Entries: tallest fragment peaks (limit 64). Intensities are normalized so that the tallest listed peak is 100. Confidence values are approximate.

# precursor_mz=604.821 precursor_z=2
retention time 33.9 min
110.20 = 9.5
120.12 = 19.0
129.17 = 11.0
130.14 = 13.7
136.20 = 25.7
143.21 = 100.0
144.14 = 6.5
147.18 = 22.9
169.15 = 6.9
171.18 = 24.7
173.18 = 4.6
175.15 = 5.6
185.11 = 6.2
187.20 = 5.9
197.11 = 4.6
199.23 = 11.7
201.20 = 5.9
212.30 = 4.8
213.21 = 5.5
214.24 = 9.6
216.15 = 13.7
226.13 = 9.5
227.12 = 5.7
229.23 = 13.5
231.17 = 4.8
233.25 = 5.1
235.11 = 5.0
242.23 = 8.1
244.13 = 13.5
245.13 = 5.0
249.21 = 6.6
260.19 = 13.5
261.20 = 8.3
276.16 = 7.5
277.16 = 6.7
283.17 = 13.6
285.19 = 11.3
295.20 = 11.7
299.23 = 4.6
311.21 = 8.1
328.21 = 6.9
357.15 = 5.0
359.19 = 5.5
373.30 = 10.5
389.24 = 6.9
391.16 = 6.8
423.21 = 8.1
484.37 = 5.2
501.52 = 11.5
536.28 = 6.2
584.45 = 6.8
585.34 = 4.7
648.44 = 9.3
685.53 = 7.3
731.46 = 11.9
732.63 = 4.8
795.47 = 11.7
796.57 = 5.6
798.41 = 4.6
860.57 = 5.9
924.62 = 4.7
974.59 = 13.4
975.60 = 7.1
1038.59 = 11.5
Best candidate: AVNEFM(ox)QLLK
Confidence: 99%
Also possible: nothing close
Chemical formula: C54H89N13O16S | Calculated mass: 1207.6271 Da | Measured neutral mass: 1207.627 Da | Specificity: one end was not made by the enzyme | Stretches of unproven order: A1-V2
Ion assignments:
110.20 = 9.5 [unassigned]
120.12 = 19.0 [F immonium]
129.17 = 11.0 [y1-H2O]
130.14 = 13.7 [y1-NH3]
136.20 = 25.7 [unassigned]
143.21 = 100.0 [a2]
144.14 = 6.5 [unassigned]
147.18 = 22.9 [y1]
169.15 = 6.9 [unassigned]
171.18 = 24.7 [b2]
173.18 = 4.6 [unassigned]
175.15 = 5.6 [unassigned]
185.11 = 6.2 [unassigned]
187.20 = 5.9 [unassigned]
197.11 = 4.6 [unassigned]
199.23 = 11.7 [unassigned]
201.20 = 5.9 [unassigned]
212.30 = 4.8 [unassigned]
213.21 = 5.5 [unassigned]
214.24 = 9.6 [unassigned]
216.15 = 13.7 [unassigned]
226.13 = 9.5 [unassigned]
227.12 = 5.7 [unassigned]
229.23 = 13.5 [unassigned]
231.17 = 4.8 [unassigned]
233.25 = 5.1 [unassigned]
235.11 = 5.0 [unassigned]
242.23 = 8.1 [y2-H2O]
244.13 = 13.5 [unassigned]
245.13 = 5.0 [unassigned]
249.21 = 6.6 [unassigned]
260.19 = 13.5 [y2]
261.20 = 8.3 [unassigned]
276.16 = 7.5 [unassigned]
277.16 = 6.7 [unassigned]
283.17 = 13.6 [unassigned]
285.19 = 11.3 [b3]
295.20 = 11.7 [unassigned]
299.23 = 4.6 [unassigned]
311.21 = 8.1 [unassigned]
328.21 = 6.9 [unassigned]
357.15 = 5.0 [unassigned]
359.19 = 5.5 [unassigned]
373.30 = 10.5 [y3]
389.24 = 6.9 [unassigned]
391.16 = 6.8 [unassigned]
423.21 = 8.1 [unassigned]
484.37 = 5.2 [y4-NH3]
501.52 = 11.5 [y4]
536.28 = 6.2 [unassigned]
584.45 = 6.8 [unassigned]
585.34 = 4.7 [unassigned]
648.44 = 9.3 [y5]
685.53 = 7.3 [unassigned]
731.46 = 11.9 [unassigned]
732.63 = 4.8 [unassigned]
795.47 = 11.7 [y6]
796.57 = 5.6 [y6 isotope]
798.41 = 4.6 [unassigned]
860.57 = 5.9 [unassigned]
924.62 = 4.7 [y7]
974.59 = 13.4 [unassigned]
975.60 = 7.1 [unassigned]
1038.59 = 11.5 [y8]

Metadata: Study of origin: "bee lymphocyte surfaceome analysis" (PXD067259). The sample originates from Apis mellifera. Conditions of this sample: material: hemocytes; extract: cell-surface tryptic shaving peptides. The digesting enzyme was trypsin. Spectra were recorded on Orbitrap Exploris 240 using HCD fragmentation. Fragments were measured at unit resolution, so match them within 0.5 m/z.